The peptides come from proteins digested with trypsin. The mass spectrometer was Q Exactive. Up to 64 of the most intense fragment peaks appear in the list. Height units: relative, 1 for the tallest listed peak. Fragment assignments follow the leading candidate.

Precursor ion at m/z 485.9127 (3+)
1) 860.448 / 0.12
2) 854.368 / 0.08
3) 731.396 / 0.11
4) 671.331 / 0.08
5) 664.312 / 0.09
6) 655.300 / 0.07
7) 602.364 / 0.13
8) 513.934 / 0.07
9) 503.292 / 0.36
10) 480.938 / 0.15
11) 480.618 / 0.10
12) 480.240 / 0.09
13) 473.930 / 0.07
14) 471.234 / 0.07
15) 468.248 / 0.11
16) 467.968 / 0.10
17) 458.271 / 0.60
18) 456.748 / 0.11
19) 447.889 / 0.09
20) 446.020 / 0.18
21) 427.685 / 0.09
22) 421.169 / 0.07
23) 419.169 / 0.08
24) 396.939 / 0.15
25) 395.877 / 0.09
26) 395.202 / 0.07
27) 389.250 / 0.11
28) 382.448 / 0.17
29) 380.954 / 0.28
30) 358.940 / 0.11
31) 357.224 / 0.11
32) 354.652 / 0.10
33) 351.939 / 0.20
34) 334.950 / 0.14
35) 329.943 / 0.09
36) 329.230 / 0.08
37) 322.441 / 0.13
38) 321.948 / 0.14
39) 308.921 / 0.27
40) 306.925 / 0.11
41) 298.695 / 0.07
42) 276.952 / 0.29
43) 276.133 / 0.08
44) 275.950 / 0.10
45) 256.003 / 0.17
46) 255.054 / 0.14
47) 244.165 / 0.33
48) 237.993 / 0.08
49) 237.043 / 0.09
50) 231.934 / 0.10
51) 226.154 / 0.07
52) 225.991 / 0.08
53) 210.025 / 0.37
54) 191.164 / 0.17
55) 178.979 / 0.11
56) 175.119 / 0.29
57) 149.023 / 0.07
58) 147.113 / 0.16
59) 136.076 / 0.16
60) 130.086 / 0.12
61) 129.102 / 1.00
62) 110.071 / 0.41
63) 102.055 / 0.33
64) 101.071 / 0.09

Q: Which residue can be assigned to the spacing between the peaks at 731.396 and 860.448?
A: The peaks are 129.052 apart, matching glutamate (E) with residue mass 129.043.

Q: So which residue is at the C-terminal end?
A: R (arginine).

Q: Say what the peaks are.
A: 175.119 [y1 +R]; 389.250 [y3 +TL]; 503.292 [y4 +N]; 602.364 [y5 +V]; 731.396 [y6 +E]; 860.448 [y7 +E]; 664.312 [y11 2+]; 854.368 [b7]; 427.685 [b7 2+]; 655.300 [y11-H2O 2+]; 354.652 [b6-NH3 2+]; 419.169 [b7-NH3 2+]; 480.240 [prec-NH3 3+]; 102.055 [imm. E]; 110.071 [imm. H]

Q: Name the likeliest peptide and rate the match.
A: KSNHEEEVNTLR (confidence 99%)

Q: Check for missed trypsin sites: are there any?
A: The sequence shows 1: after K1.

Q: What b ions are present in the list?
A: b7.

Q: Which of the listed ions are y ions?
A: y1, y3, y4, y5, y6, y7 and y11.